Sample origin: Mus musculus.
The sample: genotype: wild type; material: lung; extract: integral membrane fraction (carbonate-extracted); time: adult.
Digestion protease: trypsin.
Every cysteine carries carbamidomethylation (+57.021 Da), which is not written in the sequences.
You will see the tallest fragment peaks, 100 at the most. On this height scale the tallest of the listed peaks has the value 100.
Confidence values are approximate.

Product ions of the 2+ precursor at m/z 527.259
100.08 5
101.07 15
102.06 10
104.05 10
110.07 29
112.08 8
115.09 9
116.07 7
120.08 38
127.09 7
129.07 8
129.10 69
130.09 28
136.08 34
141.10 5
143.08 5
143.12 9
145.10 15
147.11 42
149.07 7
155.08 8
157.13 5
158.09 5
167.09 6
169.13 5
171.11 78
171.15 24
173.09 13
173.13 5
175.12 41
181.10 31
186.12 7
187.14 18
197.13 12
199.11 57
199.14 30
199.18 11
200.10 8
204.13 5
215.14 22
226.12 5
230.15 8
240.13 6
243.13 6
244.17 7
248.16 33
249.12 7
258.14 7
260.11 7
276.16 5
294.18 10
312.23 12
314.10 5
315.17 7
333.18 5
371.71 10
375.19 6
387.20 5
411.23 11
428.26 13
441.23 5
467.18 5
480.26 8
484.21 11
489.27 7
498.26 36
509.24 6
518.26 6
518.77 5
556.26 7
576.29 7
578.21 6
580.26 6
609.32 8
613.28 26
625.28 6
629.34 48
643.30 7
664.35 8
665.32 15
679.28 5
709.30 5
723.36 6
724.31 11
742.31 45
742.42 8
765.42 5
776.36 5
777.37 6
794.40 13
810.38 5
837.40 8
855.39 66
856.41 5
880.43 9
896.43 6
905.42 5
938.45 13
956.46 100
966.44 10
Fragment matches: 102.06 imm. E | 129.10 y1-H2O | 130.09 y1-NH3 | 136.08 imm. Y | 147.11 y1 | 171.11 a2 | 181.10 b2-H2O | 199.11 b2 | 230.15 y2-H2O | 248.16 y2 | 294.18 b3-H2O | 411.23 y3 | 441.23 b4 | 467.18 DSYT internal | 498.26 y4 | 518.26 p-H2O²⁺ | 556.26 b5 | 613.28 y5 | 625.28 b6-H2O | 643.30 b6 | 724.31 y6-H2O | 837.40 y7-H2O | 938.45 y8-H2O | 956.46 y8
Interpretation: PTIEDSYTK (99%)
PTMs: none | Elemental formula: C46H72N10O18 | Theoretical neutral mass: 1052.5026 Da | Share of listed intensity explained: 43% | Backbone bonds with an ion: 7 of 8 | Specificity: one end was not made by the enzyme | Residues the ladder does not order: I3-E4